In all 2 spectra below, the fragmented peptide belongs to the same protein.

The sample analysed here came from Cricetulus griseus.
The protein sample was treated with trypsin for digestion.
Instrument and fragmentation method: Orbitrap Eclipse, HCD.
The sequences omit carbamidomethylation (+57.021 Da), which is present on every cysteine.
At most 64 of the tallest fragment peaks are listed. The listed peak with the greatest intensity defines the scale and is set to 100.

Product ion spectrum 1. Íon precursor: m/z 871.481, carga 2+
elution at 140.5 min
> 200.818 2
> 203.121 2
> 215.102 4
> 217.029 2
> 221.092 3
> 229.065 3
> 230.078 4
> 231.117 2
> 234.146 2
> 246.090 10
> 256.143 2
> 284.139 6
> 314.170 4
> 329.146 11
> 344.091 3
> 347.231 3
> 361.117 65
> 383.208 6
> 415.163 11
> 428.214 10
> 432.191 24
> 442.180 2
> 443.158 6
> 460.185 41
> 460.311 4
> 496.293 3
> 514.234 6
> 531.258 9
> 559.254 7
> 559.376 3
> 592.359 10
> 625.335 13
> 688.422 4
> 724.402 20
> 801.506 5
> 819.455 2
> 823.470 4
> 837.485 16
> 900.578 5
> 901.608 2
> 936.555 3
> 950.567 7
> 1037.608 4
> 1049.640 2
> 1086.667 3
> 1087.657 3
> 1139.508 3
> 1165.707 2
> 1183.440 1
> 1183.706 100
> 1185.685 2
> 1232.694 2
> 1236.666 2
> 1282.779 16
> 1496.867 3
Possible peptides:
#1 MNDVVPWVLEVILSK	99%
Ion assignments:
215.102	int(DV)
229.065	b2-17
230.078	int(ND)
234.146	y2
246.090	b2
256.143	int(PW-28)
284.139	int(PW)
314.170	int(DVV)
329.146	int(NDV)
344.091	b3-17
347.231	y3
361.117	b3
383.208	int(VPW)
428.214	int(NDVV)
432.191	a4
442.180	b4-18
443.158	b4-17
460.185	b4
460.311	y4
496.293	int(PWVL)
531.258	a5
559.254	b5
559.376	y5
592.359	y10^2
625.335	int(PWVLE)
688.422	y6
724.402	int(PWVLEV)
801.506	y7
900.578	y8
1086.667	y9
1165.707	y10-18
1183.706	y10
1282.779	y11
1496.867	y13

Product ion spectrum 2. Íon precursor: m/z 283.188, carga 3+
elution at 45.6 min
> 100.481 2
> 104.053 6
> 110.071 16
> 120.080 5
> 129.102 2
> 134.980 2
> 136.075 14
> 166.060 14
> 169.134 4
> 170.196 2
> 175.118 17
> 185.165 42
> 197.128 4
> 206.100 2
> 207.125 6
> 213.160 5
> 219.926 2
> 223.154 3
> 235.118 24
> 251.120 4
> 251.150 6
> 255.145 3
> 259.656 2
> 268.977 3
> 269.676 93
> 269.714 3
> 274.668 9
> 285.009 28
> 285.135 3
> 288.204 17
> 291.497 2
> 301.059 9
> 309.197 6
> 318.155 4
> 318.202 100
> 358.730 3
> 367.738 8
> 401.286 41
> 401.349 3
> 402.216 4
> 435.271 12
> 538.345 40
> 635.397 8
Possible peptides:
#1 IVPHLLR	99%
Ion assignments:
110.071	imm. H
169.134	int(VP-28)
175.118	y1
185.165	a2
197.128	int(VP)
207.125	int(PH-28)
213.160	b2
223.154	int(HL-28)
235.118	int(PH)
251.150	int(HL)
269.676	y4^2
288.204	y2
318.202	y5^2
367.738	y6^2
401.286	y3
538.345	y4
635.397	y5

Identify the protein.
Proteasome adapter and scaffold protein ECM29 (Ecpas, A0A9J7JAL6).